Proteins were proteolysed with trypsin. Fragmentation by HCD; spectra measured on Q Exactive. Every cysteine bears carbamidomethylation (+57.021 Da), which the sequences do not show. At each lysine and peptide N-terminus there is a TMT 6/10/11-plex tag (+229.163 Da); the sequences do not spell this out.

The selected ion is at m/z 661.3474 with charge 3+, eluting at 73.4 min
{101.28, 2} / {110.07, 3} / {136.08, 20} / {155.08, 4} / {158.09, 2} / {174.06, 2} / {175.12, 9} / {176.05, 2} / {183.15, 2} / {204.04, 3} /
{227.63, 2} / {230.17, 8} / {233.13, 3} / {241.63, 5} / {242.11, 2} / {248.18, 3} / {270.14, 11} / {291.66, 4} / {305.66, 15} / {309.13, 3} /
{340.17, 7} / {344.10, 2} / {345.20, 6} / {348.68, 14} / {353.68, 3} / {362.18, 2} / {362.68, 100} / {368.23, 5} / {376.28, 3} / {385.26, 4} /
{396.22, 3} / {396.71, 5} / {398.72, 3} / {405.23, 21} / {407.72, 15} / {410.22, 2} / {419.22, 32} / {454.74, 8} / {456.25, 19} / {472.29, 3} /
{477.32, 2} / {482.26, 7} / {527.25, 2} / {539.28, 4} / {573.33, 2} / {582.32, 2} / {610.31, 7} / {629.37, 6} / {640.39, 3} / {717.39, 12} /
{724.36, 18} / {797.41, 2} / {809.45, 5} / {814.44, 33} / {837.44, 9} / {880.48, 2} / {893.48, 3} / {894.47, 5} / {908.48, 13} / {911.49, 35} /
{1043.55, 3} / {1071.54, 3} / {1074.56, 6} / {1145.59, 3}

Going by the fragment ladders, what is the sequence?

The precursor at m/z 661.3474 with charge 3+ has a neutral mass of 1981.020 Da.

y-ion series, C-terminus onward, starting at 19.018 (water plus a proton):
y1 175.12: +156.10 = R
y3 385.26: +210.14 = possibly L/I + P (order not shown)
y4 472.29: +87.03 = S
y5 573.33: +101.04 = T
y7 717.39: +144.06 = possibly G + S (order not shown)
y8 814.44: +97.05 = P
y9 911.49: +97.05 = P
y10 1074.56: +163.07 = Y
y11 1145.59: +71.03 = A
Spacing between the final y ion and MH+: 836.44 = an unresolved gap

The b series goes from the N-terminus, and its starting value is a proton (1.007):
b1 345.20: +344.19 = maybe D, after taking off the terminal +229.16
b2 482.26: +137.06 = H
b3 539.28: +57.02 = G
b4 610.31: +71.03 = A
b5 724.36: +114.05 = N
b6 837.44: +113.08 = L/I
b7 908.48: +71.04 = A
b8 1071.54: +163.06 = Y

From these steps alone: <gap 344.19>HGANLAYPP<gap 144.06>TS<gap 210.14>R. Read L as L or I.

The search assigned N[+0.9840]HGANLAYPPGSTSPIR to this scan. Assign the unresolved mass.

[+229.1629]-N[+0.9840] accounts for the 344.19 gap (calc. 344.190).
GS accounts for the 144.06 gap (calc. 144.053).
PI accounts for the 210.14 gap (calc. 210.137).
The peptide's calculated mass is 1981.022 Da.

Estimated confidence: very strong
Peak annotations:
| m/z | ion |
|---|---|
| 110.07 | immonium H |
| 136.08 | immonium Y |
| 155.08 | internal-PG |
| 158.09 | y1-NH3+ |
| 175.12 | y1+ |
| 230.17 | intact tag |
| 241.63 | b2++ |
| 242.11 | internal-PGS |
| 270.14 | b3++ |
| 305.66 | b4++ |
| 345.20 | b1+ |
| 353.68 | b5-H2O++ |
| 362.68 | b5++ |
| 368.23 | y3-NH3+ |
| 385.26 | y3+ |
| 398.72 | y8-H2O++ |
| 407.72 | y8++ |
| 410.22 | b6-H2O++ |
| 419.22 | b6++ |
| 454.74 | b7++ |
| 456.25 | y9++ |
| 472.29 | y4+ |
| 482.26 | b2+ |
| 527.25 | internal-PPGSTS |
| 539.28 | b3+ |
| 573.33 | y5+ |
| 582.32 | a4+ |
| 610.31 | b4+ |
| 717.39 | y7+ |
| 724.36 | b5+ |
| 797.41 | y8-NH3+ |
| 809.45 | a6+ |
| 814.44 | y8+ |
| 837.44 | b6+ |
| 880.48 | a7+ |
| 893.48 | y9-H2O+ |
| 894.47 | y9-NH3+ |
| 908.48 | b7+ |
| 911.49 | y9+ |
| 1043.55 | a8+ |
| 1071.54 | b8+ |
| 1074.56 | y10+ |
| 1145.59 | y11+ |